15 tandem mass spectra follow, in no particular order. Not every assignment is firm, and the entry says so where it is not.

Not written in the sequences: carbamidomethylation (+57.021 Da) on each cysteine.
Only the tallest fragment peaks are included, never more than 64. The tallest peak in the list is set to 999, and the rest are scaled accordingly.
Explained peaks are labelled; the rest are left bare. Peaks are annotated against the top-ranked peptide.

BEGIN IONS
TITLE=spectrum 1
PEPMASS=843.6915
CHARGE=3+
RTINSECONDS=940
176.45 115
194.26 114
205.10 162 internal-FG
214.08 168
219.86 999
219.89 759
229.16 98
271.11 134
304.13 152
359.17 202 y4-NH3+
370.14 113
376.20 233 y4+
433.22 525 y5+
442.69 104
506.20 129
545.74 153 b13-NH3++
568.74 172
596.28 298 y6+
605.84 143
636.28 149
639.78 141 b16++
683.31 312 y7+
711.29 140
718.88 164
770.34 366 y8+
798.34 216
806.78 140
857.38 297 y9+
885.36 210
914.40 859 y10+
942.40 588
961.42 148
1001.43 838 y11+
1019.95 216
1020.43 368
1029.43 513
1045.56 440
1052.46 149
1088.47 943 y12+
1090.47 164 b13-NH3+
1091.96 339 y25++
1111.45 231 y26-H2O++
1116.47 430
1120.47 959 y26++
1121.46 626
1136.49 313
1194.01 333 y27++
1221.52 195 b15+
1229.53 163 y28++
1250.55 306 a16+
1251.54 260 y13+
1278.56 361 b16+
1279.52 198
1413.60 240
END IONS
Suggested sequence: AAFGGSGGRGSSS(fo)GGGYSSGSSSYGSGGR
Certainty: 0.20
Close rivals: AAFGGSGGRGS(fo)SSGGGYSSGSSSYGSGGR, 0.20; AAFGGSGGRGSS(fo)SGGGYSSGSSSYGSGGR, 0.20; AAFGGS(fo)GGRGSSSGGGYSSGSSSYGSGGR, 0.20
These differ only in where the modification sits.

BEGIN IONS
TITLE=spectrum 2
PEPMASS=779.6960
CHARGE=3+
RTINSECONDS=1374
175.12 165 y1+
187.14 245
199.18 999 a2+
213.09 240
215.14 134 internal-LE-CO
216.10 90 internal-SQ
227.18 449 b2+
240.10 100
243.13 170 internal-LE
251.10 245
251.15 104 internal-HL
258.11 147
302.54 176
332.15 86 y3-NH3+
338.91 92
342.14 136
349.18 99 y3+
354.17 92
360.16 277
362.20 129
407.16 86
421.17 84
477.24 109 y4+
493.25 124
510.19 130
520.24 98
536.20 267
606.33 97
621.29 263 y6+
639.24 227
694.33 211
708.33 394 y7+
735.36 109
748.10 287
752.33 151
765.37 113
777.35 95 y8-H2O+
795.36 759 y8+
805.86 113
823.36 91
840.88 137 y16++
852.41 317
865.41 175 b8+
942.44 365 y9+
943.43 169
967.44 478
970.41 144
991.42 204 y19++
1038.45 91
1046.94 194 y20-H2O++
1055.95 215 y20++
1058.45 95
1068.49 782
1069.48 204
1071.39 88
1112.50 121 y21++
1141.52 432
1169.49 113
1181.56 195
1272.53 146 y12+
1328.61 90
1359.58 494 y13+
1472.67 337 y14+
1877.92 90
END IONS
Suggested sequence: LLEGEDAHLSS(fo)SQFSSGSQSSR
Certainty: 0.40
Close rivals: LLEGEDAHLSSS(fo)QFSSGSQSSR, 0.40; LLEGEDAHLS(fo)SSQFSSGSQSSR, 0.05
These differ only in where the modification sits.

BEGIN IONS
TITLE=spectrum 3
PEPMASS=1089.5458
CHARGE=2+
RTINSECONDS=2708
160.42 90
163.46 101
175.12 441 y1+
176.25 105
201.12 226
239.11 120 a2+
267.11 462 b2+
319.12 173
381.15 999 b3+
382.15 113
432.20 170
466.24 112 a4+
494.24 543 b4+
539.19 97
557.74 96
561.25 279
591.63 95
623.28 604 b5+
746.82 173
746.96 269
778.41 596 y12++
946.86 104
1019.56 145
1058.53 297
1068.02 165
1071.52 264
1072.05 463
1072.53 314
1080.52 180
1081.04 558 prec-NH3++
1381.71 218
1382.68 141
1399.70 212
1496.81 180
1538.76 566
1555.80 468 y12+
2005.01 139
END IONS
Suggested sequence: (fo)-THNLEPYFESFINNLRR
Certainty: 0.35
Close rivals: nothing close

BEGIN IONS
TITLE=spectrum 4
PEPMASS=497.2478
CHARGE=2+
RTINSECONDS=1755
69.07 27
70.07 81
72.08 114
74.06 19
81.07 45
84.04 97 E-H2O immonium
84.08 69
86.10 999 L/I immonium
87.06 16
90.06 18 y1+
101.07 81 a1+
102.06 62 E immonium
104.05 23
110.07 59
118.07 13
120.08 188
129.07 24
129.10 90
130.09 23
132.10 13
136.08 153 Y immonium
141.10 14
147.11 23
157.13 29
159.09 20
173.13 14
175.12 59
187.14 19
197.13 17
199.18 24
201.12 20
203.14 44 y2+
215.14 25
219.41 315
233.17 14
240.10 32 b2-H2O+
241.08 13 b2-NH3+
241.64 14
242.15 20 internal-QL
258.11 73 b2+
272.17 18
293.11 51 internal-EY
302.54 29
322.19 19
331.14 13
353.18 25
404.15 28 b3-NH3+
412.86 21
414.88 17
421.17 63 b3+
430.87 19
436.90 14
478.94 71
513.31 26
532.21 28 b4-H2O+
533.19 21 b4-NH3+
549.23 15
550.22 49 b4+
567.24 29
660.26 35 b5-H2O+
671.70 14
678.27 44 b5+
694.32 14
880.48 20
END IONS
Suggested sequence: QEYEQLIA
Certainty: 0.99
Close rivals: nothing close

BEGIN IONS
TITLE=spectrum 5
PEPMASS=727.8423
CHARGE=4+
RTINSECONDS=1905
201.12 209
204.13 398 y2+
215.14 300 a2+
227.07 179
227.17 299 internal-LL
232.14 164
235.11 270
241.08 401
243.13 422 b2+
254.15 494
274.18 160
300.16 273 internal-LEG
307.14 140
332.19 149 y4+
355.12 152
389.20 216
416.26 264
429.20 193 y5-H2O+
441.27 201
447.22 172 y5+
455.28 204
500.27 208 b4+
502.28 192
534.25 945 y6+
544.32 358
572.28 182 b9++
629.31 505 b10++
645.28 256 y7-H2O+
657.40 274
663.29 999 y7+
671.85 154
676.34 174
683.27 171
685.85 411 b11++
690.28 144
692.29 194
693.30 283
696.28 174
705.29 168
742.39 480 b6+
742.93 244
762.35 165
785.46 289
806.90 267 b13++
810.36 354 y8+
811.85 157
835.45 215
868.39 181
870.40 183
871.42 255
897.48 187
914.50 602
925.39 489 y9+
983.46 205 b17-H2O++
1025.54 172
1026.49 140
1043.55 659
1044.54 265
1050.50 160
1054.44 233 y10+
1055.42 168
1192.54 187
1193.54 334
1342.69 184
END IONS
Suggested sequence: LEKEIETYHNLLEGGQEDFESS(fo)GAGK
Certainty: 0.85
Close rivals: LEKEIETYHNLLEGGQEDFES(fo)SGAGK, 0.05
These differ only in where the modification sits.

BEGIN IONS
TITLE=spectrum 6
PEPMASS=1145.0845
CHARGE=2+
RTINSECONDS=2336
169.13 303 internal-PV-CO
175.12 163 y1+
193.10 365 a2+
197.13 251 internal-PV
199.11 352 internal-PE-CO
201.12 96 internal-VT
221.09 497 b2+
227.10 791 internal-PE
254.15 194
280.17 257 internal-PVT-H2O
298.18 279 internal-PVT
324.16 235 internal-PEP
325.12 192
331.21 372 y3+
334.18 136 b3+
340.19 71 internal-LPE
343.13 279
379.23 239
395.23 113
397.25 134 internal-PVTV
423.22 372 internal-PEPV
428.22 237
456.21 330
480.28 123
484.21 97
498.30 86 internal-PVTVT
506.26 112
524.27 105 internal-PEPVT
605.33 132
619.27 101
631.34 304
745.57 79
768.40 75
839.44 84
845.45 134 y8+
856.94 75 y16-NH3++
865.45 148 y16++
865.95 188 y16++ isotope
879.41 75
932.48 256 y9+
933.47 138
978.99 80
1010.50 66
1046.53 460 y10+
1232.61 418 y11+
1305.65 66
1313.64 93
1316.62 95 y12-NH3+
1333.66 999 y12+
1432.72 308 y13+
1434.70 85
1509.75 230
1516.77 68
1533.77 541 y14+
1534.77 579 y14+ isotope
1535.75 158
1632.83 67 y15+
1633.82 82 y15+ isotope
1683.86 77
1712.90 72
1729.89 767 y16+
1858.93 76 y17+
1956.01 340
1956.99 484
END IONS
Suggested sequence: GYLPEPVTVTWNSGT(fo)LTNGVR
Certainty: 0.45
Close rivals: GYLPEPVTVTWNSGTLT(fo)NGVR, 0.45
These differ only in where the modification sits.

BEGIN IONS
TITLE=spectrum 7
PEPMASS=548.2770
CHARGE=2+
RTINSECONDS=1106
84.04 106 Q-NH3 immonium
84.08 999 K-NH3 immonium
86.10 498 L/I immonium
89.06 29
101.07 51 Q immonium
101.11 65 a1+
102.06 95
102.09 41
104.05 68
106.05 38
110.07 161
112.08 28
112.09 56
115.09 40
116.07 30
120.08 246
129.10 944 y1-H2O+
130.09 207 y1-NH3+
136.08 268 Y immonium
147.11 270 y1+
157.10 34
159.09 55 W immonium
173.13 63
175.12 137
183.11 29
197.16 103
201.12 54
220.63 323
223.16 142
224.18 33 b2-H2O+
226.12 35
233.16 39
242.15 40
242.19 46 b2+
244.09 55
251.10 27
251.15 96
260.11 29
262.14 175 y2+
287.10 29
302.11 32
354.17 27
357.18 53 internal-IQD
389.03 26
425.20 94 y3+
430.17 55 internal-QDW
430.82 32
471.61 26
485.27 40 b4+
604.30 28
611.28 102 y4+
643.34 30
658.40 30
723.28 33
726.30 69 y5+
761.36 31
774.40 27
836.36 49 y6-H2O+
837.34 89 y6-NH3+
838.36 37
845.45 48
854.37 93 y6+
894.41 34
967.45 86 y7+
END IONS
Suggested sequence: KIQDWYDK
Certainty: 0.99
Close rivals: nothing close

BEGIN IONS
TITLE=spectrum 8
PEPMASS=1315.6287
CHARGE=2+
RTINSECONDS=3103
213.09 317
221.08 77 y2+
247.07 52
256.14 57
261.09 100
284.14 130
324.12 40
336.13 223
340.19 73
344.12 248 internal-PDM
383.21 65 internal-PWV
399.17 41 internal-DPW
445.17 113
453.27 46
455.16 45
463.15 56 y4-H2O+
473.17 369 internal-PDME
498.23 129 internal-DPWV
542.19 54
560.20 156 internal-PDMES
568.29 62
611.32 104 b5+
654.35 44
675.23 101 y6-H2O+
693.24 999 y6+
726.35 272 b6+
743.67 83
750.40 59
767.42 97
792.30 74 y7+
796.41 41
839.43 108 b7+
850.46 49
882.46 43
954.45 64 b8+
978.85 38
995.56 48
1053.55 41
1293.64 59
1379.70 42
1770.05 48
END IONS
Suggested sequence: LDPWVDIDP(ox)ELLSNITVPDMESD isolated at M+1
Certainty: 0.80
Close rivals: nothing close

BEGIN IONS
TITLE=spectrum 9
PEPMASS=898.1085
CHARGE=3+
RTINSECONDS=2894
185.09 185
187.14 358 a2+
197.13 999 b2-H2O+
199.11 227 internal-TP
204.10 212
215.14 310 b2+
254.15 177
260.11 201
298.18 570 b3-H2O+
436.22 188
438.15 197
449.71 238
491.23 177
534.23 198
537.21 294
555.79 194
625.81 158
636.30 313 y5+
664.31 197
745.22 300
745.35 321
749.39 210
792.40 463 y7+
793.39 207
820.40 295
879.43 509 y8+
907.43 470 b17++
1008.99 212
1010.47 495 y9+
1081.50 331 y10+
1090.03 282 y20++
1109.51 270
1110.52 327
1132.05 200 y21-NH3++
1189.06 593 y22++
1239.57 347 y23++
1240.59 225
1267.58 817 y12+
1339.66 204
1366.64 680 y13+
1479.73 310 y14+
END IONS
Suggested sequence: LTTPTYGDLNHLVS(fo)AAMSGVTCSLR
Certainty: 0.40
Close rivals: nothing close

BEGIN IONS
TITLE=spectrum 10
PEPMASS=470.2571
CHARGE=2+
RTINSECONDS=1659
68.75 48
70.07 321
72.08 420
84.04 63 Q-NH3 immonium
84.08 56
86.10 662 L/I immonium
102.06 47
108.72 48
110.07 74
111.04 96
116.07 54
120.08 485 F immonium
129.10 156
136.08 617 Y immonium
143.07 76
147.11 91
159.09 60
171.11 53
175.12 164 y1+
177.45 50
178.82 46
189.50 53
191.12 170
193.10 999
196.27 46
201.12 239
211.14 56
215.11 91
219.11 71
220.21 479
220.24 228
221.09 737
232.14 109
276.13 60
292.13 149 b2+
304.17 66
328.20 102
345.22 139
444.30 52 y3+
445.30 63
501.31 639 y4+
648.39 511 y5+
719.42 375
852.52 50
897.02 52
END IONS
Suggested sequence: YQFGLK(fo)R
Certainty: 0.80
Close rivals: nothing close

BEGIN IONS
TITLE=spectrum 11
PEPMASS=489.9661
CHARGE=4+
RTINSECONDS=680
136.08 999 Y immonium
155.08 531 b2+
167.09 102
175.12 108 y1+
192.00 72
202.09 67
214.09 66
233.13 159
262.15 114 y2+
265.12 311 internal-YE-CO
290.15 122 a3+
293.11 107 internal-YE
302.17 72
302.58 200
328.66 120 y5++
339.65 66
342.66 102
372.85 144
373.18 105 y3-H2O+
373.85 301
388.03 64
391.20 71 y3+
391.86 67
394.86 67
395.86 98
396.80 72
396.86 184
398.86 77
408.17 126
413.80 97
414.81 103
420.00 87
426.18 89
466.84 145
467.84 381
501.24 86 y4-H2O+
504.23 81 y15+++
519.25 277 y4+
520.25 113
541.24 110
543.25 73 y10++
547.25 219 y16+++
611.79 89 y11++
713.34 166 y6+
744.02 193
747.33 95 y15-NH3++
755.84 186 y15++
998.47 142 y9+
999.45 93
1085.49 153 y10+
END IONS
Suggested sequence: GPYESGSGHSS(fo)GLGHQESR
Certainty: 0.75
Close rivals: GPYESGSGHS(fo)SGLGHQESR, 0.10
These differ only in where the modification sits.

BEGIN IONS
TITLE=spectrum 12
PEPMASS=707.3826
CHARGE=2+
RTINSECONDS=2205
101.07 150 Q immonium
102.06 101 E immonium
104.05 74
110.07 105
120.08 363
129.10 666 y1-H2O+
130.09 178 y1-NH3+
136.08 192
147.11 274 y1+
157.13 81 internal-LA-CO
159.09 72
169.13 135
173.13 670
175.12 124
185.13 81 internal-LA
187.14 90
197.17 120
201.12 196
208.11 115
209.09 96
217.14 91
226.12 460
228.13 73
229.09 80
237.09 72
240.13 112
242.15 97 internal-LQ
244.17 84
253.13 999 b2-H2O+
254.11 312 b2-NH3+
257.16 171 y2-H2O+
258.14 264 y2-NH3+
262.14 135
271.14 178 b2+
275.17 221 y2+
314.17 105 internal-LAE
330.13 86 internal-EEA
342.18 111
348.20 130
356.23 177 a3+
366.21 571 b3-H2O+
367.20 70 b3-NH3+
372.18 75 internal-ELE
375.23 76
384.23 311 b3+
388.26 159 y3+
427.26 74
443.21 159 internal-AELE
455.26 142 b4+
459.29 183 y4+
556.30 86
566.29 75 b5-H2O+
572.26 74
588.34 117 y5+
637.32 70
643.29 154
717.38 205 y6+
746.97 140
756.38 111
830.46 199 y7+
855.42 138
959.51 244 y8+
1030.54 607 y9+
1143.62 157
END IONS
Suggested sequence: (fo)-NKLAELEEALQK
Certainty: 0.85
Close rivals: nothing close

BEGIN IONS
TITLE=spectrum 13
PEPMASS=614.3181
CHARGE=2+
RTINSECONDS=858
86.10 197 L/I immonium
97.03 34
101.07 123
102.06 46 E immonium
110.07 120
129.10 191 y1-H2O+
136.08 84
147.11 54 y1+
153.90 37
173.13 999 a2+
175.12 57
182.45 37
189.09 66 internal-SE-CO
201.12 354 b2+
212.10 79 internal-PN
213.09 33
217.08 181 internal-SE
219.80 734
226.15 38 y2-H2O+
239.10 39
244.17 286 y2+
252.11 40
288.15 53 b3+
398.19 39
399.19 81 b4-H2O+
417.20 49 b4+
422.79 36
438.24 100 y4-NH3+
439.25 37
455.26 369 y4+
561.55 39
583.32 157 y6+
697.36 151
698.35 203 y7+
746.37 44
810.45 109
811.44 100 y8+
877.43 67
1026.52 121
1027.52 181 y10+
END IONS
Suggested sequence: TVSEIN(deam)GAPNPK
Certainty: 0.85
Close rivals: TVSEINGAPNPK isolated at M+1, 0.10
A deamidated peptide is hard to tell from a heavier isotope of the unmodified one.

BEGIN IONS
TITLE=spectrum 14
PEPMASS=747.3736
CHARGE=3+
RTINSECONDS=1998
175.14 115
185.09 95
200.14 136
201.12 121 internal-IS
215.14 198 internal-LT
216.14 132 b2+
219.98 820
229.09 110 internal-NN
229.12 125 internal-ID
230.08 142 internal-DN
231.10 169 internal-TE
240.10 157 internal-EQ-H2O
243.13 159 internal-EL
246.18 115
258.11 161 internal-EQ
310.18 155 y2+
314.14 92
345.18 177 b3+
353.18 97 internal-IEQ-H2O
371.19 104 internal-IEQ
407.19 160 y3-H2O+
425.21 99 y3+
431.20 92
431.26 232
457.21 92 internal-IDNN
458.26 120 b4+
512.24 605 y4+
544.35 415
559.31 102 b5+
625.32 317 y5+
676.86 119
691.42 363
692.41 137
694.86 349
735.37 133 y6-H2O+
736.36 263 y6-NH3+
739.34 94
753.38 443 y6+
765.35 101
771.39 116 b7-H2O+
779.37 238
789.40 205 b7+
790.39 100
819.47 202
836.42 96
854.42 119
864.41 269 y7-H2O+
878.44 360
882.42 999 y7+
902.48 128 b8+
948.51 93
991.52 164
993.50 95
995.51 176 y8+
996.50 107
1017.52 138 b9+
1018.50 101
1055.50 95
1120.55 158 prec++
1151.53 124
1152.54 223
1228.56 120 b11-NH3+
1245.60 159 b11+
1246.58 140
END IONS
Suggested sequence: SKELTTEIDNNIEQISS(fo)YK
Certainty: 0.85
Close rivals: nothing close

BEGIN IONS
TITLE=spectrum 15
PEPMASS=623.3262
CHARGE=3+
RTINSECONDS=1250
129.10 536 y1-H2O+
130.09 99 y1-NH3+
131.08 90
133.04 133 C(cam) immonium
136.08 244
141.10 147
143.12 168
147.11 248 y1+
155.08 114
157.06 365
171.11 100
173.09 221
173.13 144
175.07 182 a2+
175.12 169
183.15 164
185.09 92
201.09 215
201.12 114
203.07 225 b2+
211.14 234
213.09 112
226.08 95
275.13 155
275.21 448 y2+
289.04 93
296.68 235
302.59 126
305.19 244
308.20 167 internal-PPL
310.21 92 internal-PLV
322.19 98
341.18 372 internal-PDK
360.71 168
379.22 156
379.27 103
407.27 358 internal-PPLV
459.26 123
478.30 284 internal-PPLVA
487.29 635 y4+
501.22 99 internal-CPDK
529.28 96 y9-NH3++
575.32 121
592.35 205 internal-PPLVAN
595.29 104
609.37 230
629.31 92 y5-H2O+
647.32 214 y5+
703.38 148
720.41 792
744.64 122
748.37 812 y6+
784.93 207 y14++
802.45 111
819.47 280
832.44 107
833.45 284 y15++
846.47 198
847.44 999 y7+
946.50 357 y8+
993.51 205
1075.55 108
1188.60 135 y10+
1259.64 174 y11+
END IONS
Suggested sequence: SDPPLVANQVVTCPDKK
Certainty: 0.99
Close rivals: nothing close

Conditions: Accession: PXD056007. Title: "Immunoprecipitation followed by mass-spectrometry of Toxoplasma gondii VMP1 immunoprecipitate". The sample comes from Toxoplasma gondii RH. Sample conditions: strain: RH TIR1; material: tachyzoites grown in human foreskin fibroblasts; genotype: parental (RHTIR1); treatment: no auxin (IAA); time: 48 h post-infection; extract: anti-HA immunoprecipitate. Proteins were proteolysed with trypsin. The peptide ions were fragmented by HCD; the mass spectrometer was Q Exactive HF.